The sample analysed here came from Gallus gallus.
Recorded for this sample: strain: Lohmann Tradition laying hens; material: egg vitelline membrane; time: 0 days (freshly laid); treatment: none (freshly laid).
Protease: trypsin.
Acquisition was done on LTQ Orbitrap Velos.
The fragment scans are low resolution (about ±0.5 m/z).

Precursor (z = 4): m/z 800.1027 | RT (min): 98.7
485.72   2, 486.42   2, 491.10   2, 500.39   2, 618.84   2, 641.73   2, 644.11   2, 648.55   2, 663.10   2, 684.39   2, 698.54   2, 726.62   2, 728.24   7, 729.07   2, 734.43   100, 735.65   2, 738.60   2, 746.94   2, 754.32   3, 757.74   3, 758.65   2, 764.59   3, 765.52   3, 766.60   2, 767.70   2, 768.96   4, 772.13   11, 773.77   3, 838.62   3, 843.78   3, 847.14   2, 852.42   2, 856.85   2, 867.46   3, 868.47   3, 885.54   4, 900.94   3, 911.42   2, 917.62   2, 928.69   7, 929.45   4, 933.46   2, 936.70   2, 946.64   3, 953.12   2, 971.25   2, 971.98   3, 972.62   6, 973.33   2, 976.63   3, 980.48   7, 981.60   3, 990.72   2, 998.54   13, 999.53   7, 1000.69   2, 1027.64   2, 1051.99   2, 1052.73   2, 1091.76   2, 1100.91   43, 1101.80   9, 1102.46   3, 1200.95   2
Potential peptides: {"GGHWSC(cam)ISLPC(cam)SGSC(cam)SIDGGFHITTFDNK": "highly likely, 90%"}
Mods: carbamidomethylation on C6, carbamidomethylation on C11 and carbamidomethylation on C15
Monoisotopic mass: 3196.3801 Da
Explained intensity: 57%
Backbone bonds with an ion: 5 of 28
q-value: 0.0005
Protein match: Ovomucin, alpha subunit (OVOA, A0A8V1A1T7)
Residues: 386-414
Species: Gallus gallus
Measured neutral mass: 3196.382 Da
Order not fixed by the main ion series: G1-S8, G13-K29
Fragment matches: 734.43 [y_20³⁺], 772.13 [y_21³⁺], 885.54 [b_8], 928.69 [y_17²⁺], 971.98 [y_18²⁺], 998.54 [b_9], 999.53 [b_9 iso1], 1051.99 [y_19²⁺], 1100.91 [y_20²⁺]